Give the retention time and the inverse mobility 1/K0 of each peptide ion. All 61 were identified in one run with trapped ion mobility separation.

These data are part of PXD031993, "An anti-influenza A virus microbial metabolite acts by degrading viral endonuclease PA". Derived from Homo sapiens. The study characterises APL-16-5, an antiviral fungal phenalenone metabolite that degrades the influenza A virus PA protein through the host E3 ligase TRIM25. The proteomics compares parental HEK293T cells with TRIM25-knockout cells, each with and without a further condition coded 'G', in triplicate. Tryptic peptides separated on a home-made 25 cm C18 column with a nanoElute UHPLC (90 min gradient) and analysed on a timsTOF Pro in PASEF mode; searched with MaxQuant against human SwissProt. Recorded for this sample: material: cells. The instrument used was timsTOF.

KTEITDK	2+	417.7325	5.9	0.777
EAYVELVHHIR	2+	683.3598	29.7	0.997
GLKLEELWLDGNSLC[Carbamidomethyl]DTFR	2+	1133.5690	78.9	1.284
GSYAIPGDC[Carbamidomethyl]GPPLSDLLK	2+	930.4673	71.7	1.192
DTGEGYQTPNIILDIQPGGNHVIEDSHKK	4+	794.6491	52.2	1.000
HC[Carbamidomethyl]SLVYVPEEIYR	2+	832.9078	48.6	1.092
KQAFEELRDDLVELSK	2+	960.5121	62.5	1.172
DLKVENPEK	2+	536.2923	12.3	0.864
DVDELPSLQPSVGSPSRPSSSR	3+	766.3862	42.3	0.903
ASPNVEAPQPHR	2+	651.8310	9.4	0.945
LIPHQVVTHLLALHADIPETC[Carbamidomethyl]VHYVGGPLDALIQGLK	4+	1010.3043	82.0	1.081
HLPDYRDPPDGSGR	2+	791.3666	13.5	1.039
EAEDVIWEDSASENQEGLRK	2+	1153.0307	37.4	1.299
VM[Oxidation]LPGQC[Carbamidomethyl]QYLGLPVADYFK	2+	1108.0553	80.2	1.282
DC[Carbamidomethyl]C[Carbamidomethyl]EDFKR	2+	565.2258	7.9	0.876
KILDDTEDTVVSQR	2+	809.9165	24.8	1.067
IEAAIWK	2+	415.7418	34.9	0.755
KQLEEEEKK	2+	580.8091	3.2	0.890
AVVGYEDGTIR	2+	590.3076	26.1	0.910
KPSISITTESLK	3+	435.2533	28.2	0.765
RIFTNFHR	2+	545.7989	16.3	0.900
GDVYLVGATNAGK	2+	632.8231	30.1	0.946
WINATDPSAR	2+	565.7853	24.0	0.896
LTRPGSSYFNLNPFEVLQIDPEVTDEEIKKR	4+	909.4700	79.0	1.043
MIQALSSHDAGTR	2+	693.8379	15.9	1.032
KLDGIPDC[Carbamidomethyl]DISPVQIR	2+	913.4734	49.6	1.127
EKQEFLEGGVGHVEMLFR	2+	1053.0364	59.9	1.227
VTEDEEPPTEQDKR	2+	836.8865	7.7	1.062
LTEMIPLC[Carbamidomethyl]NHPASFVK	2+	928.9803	52.2	1.179
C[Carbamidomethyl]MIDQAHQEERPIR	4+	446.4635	14.5	0.788
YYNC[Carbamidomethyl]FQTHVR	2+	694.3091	19.6	0.979
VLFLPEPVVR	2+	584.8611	67.3	0.895
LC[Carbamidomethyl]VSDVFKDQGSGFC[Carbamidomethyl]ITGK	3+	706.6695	59.9	0.878
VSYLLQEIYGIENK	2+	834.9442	74.1	1.087
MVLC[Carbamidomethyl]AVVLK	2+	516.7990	52.5	0.854
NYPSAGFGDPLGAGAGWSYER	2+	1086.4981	64.3	1.200
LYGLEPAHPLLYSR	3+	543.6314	50.4	0.897
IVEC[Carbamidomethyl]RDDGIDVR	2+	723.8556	17.8	1.012
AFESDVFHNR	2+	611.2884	25.4	0.933
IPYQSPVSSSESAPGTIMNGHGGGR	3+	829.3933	36.7	1.070
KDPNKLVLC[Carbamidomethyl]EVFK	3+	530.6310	42.7	0.878
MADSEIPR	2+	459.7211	15.8	0.797
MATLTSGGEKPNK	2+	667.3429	8.8	1.006
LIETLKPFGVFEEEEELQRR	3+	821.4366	64.0	1.085
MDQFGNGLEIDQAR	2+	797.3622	45.8	1.047
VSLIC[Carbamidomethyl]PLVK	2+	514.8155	51.7	0.878
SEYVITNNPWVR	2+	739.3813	52.9	1.049
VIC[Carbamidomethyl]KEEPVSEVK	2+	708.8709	12.6	1.033
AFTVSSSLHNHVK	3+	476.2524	15.7	0.782
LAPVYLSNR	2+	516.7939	31.1	0.870
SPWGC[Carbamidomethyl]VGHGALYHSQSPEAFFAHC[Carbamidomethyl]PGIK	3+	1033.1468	51.6	1.132
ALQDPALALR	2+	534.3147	41.0	0.862
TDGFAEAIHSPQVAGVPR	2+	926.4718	42.9	1.169
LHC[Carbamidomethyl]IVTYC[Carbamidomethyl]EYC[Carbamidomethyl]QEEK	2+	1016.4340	29.9	1.172
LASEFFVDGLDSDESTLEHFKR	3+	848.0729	65.2	1.007
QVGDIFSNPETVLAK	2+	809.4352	62.0	1.079
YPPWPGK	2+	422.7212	30.2	0.794
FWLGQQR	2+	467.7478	37.1	0.822
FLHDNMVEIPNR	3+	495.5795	37.2	0.813
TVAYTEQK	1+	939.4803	8.0	1.166
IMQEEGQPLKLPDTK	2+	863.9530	34.9	1.114